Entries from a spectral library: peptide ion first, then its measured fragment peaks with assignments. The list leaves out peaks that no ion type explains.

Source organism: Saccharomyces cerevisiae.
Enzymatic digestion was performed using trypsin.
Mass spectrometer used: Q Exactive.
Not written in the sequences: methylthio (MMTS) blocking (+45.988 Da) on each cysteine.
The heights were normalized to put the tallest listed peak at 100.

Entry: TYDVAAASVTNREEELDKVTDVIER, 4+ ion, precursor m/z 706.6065
215.1021(14) <int. DV>
237.1227(100) <a2>
242.1490(8) <int. VAA>
243.1333(2) <int. EL>
244.1292(5) <int. DK>
265.1175(18) <b2>
279.0971(8) <int. YD>
286.1390(15) <int. DVA>
357.1753(7) <int. DVAA>
362.1338(3) <b3-H2O>
380.1442(36) <b3>
417.2448(3) <y3>
480.2787(6) <y8^2>
516.3129(17) <y4>
631.3421(7) <y5>
732.3865(32) <y6>
735.0418(4) <y19^3>
758.7255(7) <y20^3>
782.4007(14) <y21^3>
815.4191(4) <y22^3>
831.4556(24) <y7>
853.7644(8) <y23^3>
914.4547(2) <y15-NH3^2>
959.5524(9) <y8>
964.9820(2) <y16-NH3^2>
973.4913(9) <y16^2>
1023.0282(5) <y17^2>
1058.0332(3) <y18-NH3^2>
1066.5442(16) <y18^2>
1074.5732(8) <y9>
1102.0619(11) <y19^2>
1137.5791(11) <y20^2>
1173.1007(10) <y21^2>
1271.6217(3) <y23-NH3^2>
Certainty: 0.99

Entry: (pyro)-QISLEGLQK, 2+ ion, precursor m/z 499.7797
84.0448(6) <a1>
84.0813(13) <K-NH3 immonium>
86.0968(100) <L/I immonium>
101.0711(6) <Q immonium>
102.0553(4) <E immonium>
129.1021(21) <y1-H2O>
130.0862(6) <y1-NH3>
147.1124(10) <y1>
197.1281(15) <a2>
225.1231(4) <b2>
257.1599(2) <y2-H2O>
258.1446(13) <y2-NH3>
275.1716(2) <y2>
299.1693(2) <int. GLQ>
300.1526(2) <int. LEG>
312.1554(7) <b3>
445.2758(18) <y4>
556.3108(5) <y5-H2O>
574.3176(18) <y5>
687.4043(2) <y6>
774.4324(4) <y7>
Certainty: 0.99

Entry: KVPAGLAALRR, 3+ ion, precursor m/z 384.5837
84.0810(61) <K-NH3 immonium>
86.0966(31) <L/I immonium>
101.1071(3) <a1>
112.0868(3) <R-NH3 immonium>
175.1186(20) <y1>
210.1580(3) <b2-H2O>
211.1446(2) <b2-NH3>
226.1174(7) <int. PAG>
228.1695(3) <b2>
308.8617(3) <y9^3>
339.1996(2) <int. PAGL>
378.7436(6) <y7^2>
414.2615(12) <y8^2>
454.2762(6) <y9-NH3^2>
462.7881(100) <y9^2>
512.3214(9) <y10^2>
586.3791(3) <y5>
739.4572(4) <y7-NH3>
756.4792(3) <y7>
Certainty: 0.99

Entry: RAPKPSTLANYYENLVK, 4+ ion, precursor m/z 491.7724
136.0755(100) <Y immonium>
147.1125(15) <y1>
187.1443(8) <int. TL-CO>
197.1281(5) <int. TL-H2O>
215.1386(5) <int. TL>
226.1543(4) <int. PK>
229.1537(4) <y2-NH3>
244.0925(9) <int. EN>
246.1810(9) <y2>
265.1175(5) <int. YE-CO>
293.1121(4) <int. YE>
339.1651(4) <int. ENL-H2O>
357.1778(9) <int. ENL>
359.2646(4) <y3>
407.1549(6) <int. YEN>
426.2592(10) <b8^2>
453.2898(6) <b4>
461.7763(5) <b9^2>
473.3102(9) <y4>
510.2842(7) <b10-NH3^2>
518.7962(5) <b10^2>
520.2375(5) <int. YENL>
584.3401(7) <y5-H2O>
600.3262(2) <b11^2>
602.3494(27) <y5>
765.4125(18) <y6>
928.4735(4) <y7>
1036.5876(2) <b10>
Certainty: 0.99

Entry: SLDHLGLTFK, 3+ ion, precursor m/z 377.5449
84.0811(24) <K-NH3 immonium>
86.0967(100) <L/I immonium>
110.0712(21) <H immonium>
120.0807(34) <F immonium>
129.1018(28) <y1-H2O>
130.0860(24) <y1-NH3>
143.1178(2) <int. LG-CO>
147.1124(28) <y1>
171.1126(2) <int. LG>
173.1280(87) <a2>
201.1230(6) <b2>
223.1551(2) <int. HL-CO>
225.0977(10) <int. DH-CO>
251.1496(5) <int. HL>
253.0926(40) <int. DH>
276.1709(2) <y2-H2O>
284.1953(14) <int. LGL>
294.1805(18) <y2>
366.1759(19) <int. LDH>
395.2279(11) <y3>
408.2406(7) <y7^2>
419.2267(2) <b8^2>
425.2139(3) <a4>
453.2067(2) <b4>
456.7495(5) <y8-H2O^2>
465.7555(10) <y8^2>
522.2979(5) <y9^2>
547.3223(2) <y5-H2O>
565.3336(24) <y5>
678.4163(25) <y6>
815.4734(3) <y7>
Certainty: 0.99